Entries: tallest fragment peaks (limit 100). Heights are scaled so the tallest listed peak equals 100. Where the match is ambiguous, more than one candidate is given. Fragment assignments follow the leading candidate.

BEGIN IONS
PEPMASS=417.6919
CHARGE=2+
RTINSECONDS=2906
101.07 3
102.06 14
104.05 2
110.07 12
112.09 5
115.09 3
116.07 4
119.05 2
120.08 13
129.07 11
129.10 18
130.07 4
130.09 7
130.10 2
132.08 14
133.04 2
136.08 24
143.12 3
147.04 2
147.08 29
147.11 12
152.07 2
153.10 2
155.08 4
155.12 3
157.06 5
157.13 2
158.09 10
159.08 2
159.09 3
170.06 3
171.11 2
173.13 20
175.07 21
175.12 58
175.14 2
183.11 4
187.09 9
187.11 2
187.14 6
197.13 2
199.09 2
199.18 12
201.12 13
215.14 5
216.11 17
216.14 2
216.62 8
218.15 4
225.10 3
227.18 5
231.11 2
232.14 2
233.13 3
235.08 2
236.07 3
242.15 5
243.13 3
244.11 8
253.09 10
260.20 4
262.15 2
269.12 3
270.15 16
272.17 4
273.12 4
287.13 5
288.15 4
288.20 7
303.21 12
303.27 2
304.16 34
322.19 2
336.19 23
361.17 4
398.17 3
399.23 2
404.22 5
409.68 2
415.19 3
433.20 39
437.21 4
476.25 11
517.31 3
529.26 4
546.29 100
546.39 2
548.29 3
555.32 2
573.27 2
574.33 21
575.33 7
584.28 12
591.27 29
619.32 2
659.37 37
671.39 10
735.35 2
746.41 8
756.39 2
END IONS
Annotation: 175.12 (y1); 591.27 (y5); 216.11 (a2); 476.25 (y4); 158.09 (y1-NH3); 244.11 (b2); 287.13 (y5-H2O²⁺); 112.09 (imm. R-NH3); 273.12 (y2-NH3); 159.09 (imm. W); 573.27 (y5-H2O)
Peptide: GWDSVDR - 0.85
Mods: none | Elemental formula: C35H51N11O13 | Intensity explained: 17% | Bond coverage: 3 of 6 | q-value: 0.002 | Protein match: Solute carrier family 2, facilitated glucose transporter member 5 (SLC2A5, P22732) | Residues: 239-245 | Stretches of unproven order: G1-W2, S4-D6
Probable co-eluting peptide: SSILEER, 2+, precursor 417.22. Ions: 175.07 (b2); 288.15 (b3); 304.16 (y2); 433.20 (y3); 546.29 (y4); 659.37 (y5); 746.41 (y6)

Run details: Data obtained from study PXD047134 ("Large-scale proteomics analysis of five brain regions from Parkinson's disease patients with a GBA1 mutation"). The biological material was derived from Homo sapiens. Experimental condition: material: brain tissue; clinical group: idiopathic Parkinson's disease. Digestion enzyme: trypsin. MS/MS on Q Exactive HF, fragmentation by HCD.